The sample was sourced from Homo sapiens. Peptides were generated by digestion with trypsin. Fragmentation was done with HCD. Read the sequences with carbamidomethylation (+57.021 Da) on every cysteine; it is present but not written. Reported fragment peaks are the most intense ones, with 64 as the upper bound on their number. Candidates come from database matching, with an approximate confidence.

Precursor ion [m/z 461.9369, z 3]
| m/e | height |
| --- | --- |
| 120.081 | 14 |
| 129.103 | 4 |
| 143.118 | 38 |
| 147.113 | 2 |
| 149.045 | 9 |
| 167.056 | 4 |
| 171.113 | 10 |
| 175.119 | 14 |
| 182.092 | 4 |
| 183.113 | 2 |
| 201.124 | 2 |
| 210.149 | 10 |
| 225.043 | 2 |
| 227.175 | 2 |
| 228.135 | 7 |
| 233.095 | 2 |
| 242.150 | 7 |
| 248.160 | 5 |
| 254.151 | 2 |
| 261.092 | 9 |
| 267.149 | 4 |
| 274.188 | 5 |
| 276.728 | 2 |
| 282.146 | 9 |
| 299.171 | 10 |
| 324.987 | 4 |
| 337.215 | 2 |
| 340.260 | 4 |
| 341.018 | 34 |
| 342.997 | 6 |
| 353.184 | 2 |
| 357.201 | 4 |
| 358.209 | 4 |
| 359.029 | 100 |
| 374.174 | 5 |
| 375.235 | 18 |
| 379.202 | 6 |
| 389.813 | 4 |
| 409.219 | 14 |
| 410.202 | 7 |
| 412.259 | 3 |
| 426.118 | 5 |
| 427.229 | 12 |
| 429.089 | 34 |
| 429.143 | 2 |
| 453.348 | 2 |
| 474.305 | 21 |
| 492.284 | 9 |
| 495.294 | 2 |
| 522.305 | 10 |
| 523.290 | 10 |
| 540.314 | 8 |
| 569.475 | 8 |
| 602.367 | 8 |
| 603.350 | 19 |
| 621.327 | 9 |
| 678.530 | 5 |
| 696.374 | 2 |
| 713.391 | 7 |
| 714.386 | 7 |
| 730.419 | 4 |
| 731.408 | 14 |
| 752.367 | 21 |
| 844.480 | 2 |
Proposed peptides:
#1 QAVQILQQ[+0.9840]VTVR: strong
#2 QAVQILQ[+0.9840]QVTVR: very weak
The site of the modification is ambiguous.
PTMs: deamidation on Q8
Elemental formula: C60H106N18O19
Monoisotopic mass: 1382.7882 Da
Explained intensity: 33%
Source protein: Endophilin-A1 (SH3GL2, Q99962)
Observed mass: 1382.789 Da
Residues the ladder does not order: Q1-V3
Explained peaks for the leading candidate:
y4+ 474.305
y5+ 603.350
y3+ 375.235
y6+ 731.408
y1+ 175.119
b4-H2O+ 409.219
b4+ 427.229
b5-H2O+ 522.305
b3+ 299.171
b5-NH3+ 523.290
b3-NH3+ 282.146
b5+ 540.314
y6-NH3+ 714.386
b4-NH3+ 410.202
y6-H2O+ 713.391
y2+ 274.188
y3-NH3+ 358.209
y6-H2O++ 357.201
b2-H2O+ 182.092
internal AVQI 412.259
y7+ 844.480